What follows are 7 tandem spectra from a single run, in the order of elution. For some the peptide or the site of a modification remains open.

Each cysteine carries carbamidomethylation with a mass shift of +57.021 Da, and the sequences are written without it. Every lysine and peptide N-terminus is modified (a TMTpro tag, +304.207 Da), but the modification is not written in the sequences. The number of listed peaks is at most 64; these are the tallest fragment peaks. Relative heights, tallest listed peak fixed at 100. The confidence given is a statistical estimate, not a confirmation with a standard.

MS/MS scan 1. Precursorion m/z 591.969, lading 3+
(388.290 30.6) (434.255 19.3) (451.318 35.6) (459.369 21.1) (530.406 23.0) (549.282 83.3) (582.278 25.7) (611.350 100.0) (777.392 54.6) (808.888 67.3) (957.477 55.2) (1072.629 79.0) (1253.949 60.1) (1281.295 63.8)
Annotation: y1 +K 451.318, y2 +C 611.350, b1 +E 434.255, b2 +D 549.282, b4 +LD 777.392, b7²⁺ +RDD 582.278
Peptide call: EDLDRDDCK
Estimated confidence: 95%
Could also be: none in contention

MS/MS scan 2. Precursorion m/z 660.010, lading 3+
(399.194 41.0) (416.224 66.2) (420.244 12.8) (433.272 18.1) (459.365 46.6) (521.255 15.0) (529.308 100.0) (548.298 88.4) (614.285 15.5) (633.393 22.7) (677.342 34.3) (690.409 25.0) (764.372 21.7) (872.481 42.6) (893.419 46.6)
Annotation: y4 416.224, y5 +L 529.308, y8 +TIE 872.481, b1 +Q 433.272, b2 +D 548.298, b3 +E 677.342, b4 +S 764.372, b5 +E 893.419, y4-NH3 399.194
Peptide call: QDESEGRTIELPSGR
Estimated confidence: 99%
Could also be: none in contention

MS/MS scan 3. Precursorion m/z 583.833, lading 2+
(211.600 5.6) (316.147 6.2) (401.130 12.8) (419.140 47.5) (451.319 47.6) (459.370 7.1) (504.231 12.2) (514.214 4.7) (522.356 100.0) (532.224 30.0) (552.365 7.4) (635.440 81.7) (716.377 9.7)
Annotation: nothing assigned
Peptide call: no confident match

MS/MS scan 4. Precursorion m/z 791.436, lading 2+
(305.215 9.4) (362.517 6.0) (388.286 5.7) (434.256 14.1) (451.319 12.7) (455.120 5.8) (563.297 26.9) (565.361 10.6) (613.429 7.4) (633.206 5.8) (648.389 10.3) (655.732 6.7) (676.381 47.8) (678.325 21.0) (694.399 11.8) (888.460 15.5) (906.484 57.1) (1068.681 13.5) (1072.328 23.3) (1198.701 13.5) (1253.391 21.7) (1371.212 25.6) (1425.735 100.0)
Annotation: y1 +K 451.319, y2 +N 565.361, y3 +E 694.399, y5 +PD 906.484, b1 +E 434.256, b2 +E 563.297, b3 +L 676.381, b5 +PD 888.460, a3 648.389, tag ion 305.215
Peptide call: EELPDENK
Estimated confidence: 99%
Could also be: none in contention

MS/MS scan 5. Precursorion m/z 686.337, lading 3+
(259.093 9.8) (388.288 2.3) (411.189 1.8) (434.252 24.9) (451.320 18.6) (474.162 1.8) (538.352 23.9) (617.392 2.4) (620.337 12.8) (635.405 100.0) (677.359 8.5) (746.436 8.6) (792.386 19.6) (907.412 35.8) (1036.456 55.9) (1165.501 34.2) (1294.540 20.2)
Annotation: y1 +K 451.320, y2 +S 538.352, y3 +P 635.405, b2 +EW 620.337, b3 +G 677.359, b4 +D 792.386, b5 +D 907.412, b6 +E 1036.456, b7 +E 1165.501, b8 +E 1294.540, y3-H2O 617.392, y4-NH3 746.436, internal EE 259.093, internal WGDD 474.162
Peptide call: EWGDDEEEQPSK
Estimated confidence: 99%
Could also be: none in contention

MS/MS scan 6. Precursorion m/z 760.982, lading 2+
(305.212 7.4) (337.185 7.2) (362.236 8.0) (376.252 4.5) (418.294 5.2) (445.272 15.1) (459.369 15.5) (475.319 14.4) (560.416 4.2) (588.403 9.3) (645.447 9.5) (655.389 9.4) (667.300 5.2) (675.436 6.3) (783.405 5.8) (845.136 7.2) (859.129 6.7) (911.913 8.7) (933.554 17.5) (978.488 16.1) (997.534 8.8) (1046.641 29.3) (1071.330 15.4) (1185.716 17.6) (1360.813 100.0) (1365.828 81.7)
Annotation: nothing assigned
Peptide call: none found

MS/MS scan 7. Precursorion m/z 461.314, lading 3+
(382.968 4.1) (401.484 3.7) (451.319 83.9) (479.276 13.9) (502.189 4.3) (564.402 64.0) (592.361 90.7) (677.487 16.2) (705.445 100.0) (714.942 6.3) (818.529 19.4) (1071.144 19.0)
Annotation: y1 +K 451.319, y2 +L 564.402, y3 +I 677.487, b2 +SS 479.276, b3 +L 592.361, b4 +I 705.445, b5 +I 818.529
Peptide call: SSLIILK
Estimated confidence: 30%
Could also be: SSILIIK (30%); SSLIIIK (30%)
Mass alone cannot separate the I and L versions.

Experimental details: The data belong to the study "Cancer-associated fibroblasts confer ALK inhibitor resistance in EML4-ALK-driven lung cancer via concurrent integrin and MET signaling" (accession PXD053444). The sample derives from Homo sapiens. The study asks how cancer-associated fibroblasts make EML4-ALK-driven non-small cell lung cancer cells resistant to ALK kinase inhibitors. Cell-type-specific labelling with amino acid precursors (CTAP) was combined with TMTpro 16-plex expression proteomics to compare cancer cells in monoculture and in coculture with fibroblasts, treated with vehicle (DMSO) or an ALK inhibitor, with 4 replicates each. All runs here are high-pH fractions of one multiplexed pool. Sample details: run type: fraction series; extract: whole proteome (no phospho-enrichment); tmt channels: vehicle (DMSO) or ALK inhibitor (AL1), monoculture or coculture with fibroblasts, 4 replicates each; fraction: 03. Protein digestion was performed with trypsin. The data come from Q Exactive.